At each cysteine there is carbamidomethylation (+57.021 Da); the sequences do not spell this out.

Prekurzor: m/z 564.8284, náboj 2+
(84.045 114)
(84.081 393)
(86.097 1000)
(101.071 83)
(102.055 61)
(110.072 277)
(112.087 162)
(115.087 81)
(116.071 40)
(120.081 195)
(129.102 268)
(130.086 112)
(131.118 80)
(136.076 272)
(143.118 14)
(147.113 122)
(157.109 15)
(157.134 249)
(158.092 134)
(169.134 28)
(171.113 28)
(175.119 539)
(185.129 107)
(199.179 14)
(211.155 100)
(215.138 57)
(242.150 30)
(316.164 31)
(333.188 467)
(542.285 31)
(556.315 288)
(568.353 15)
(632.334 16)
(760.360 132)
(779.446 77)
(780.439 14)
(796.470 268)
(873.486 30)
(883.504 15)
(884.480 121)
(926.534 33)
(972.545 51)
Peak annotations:
175.12: y1
333.19: y3
632.33: y6
873.49: y8
972.55: y9
568.35: b5
796.47: b7
883.50: b8
157.11: y1-H2O
158.09: y1-NH3
316.16: y3-NH3
779.45: b7-NH3
556.32: parent-NH3++
157.13: internal IA-CO
185.13: internal IA
242.15: internal QI
84.05: imm Q-NH3
86.10: imm L/I
101.07: imm Q
112.09: imm R-NH3
Potential peptides:
1) RVQIALDSAR (confident, 99%)
Modifications: none
Calculated mass: 1127.6411 Da
Share of listed intensity explained: 60%
Cleavages seen: 7 of 9
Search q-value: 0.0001
Residues whose order the peaks leave open: Q3-I4, L6-D7

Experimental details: Taxon: Arabidopsis thaliana. Experimental condition: strain: Col-0; material: roots; treatment: naphthyl acetic acid; dose: 5 µM; time: 3 days after treatment (17 days growth); medium: 0.3x Murashige and Skoog, 1% sucrose, liquid; extract: anti-GFP co-immunoprecipitation of crosslinked microsomes. The peptides come from proteins digested with trypsin. Instrument of acquisition: Q Exactive.